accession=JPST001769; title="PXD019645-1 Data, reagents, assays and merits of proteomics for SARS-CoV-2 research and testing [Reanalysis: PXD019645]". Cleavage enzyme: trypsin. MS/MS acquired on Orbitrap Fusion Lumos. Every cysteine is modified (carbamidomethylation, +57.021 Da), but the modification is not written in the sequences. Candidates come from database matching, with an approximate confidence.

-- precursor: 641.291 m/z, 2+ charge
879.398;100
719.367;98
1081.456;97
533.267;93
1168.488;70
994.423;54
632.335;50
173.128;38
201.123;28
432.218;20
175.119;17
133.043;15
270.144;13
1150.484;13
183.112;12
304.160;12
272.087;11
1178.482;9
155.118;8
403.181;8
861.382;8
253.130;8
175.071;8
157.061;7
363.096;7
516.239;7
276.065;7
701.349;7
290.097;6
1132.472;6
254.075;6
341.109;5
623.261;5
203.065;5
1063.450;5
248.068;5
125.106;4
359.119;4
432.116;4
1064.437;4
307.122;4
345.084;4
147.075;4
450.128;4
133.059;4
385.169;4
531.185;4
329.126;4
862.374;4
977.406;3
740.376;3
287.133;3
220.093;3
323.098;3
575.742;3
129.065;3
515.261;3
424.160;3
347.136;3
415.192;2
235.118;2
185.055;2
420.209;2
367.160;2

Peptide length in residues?
Residues: 11.

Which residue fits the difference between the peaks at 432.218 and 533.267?
They sit 101.049 apart, and that matches threonine (T) (residue mass 101.048).

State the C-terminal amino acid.
R = arginine.

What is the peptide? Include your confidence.
LSSDCSVTQER (99%)

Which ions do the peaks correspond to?
y1 at 175.119 | y2 at 304.160 | y3 at 432.218 | y4 at 533.267 | y5 at 632.335 | y6 at 719.367 | y7 at 879.398 | y8 at 994.423 | y9 at 1081.456 | y10 at 1168.488 | b2 at 201.123 | b4 at 403.181 | y2-NH3 at 287.133 | y3-NH3 at 415.192 | y4-H2O at 515.261 | y4-NH3 at 516.239 | y6-H2O at 701.349 | y7-H2O at 861.382 | y7-NH3 at 862.374 | y8-NH3 at 977.406 | y9-H2O at 1063.450 | y9-NH3 at 1064.437 | y10-H2O at 1150.484 | y10-H2O++ at 575.742 | b2-H2O at 183.112 | b3-H2O at 270.144 | b4-H2O at 385.169 | a2 at 173.128 | int(SS-CO) at 147.075 | int(SS-H2O) at 157.061 | int(SS) at 175.071 | int(SD-H2O) at 185.055 | int(SD) at 203.065 | int(CS) at 248.068 | int(SSD-H2O) at 272.087 | int(DC) at 276.065 | int(SSD) at 290.097 | int(CSV-H2O) at 329.126 | int(SDC-H2O) at 345.084 | int(CSV) at 347.136 | int(SDC) at 363.096 | int(SSDC) at 450.128 | imm C(cam) at 133.043

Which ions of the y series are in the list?
y1, y2, y3, y4, y5, y6, y7, y8, y9 and y10.

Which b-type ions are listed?
b2 and b4.

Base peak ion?
mz=879.398; ion=y7; description=the last 7 residues (CSVTQER), charge 1+

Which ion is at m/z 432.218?
The peak at m/z 432.218 is the ion y3, which here means the last 3 residues (QER), charge 1+.